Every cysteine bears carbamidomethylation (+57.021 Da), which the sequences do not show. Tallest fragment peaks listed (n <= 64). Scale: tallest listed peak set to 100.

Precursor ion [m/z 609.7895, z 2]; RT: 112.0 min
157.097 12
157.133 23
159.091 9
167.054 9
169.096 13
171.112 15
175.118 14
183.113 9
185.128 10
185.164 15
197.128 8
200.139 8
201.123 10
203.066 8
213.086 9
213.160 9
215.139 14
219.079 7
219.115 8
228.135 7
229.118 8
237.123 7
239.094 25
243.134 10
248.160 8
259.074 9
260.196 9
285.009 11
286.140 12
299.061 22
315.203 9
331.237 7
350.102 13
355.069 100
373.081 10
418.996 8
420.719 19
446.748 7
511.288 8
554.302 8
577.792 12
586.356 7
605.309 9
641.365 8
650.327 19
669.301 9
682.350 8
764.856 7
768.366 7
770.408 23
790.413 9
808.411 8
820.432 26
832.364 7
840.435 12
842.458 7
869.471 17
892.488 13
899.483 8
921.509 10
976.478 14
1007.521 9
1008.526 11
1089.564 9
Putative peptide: SDM(+15.99)VEYFAIK
ID confidence: 90%
Modified residues: oxidation on M3
Chemical formula: C55H83N11O18S
Calculated mass: 1217.5638 Da
Error: +0.5 ppm
Share of listed intensity explained: 12%
Bond coverage: 6 of 9
Protein: 5-methyltetrahydropteroyltriglutamate--homocysteine methyltransferase (metE, O67606)
Protein positions: 491-500
Taxon: Aquifex aeolicus
Order not fixed by the main ion series: S1-D2, Y6-F7, I9-K10
Matched peaks: 203.066: b2; 260.196: y2; 331.237: y3; 350.102: b3; 577.792: precursor-CH4SO²⁺; 641.365: y5; 770.408: y6; 869.471: y7

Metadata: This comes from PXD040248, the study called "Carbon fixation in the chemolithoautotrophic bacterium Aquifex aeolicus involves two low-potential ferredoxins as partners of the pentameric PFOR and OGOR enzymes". Taxonomy: Aquifex aeolicus. Sample details: strain: VF5; material: cells; medium: SME mineral medium with thiosulfate under H2/CO2; time: late exponential phase; extract: total protein extract (5% SDS), S-Trap digestion. Digestion protease: trypsin. The peptide ions were fragmented by HCD; the mass spectrometer was Q Exactive.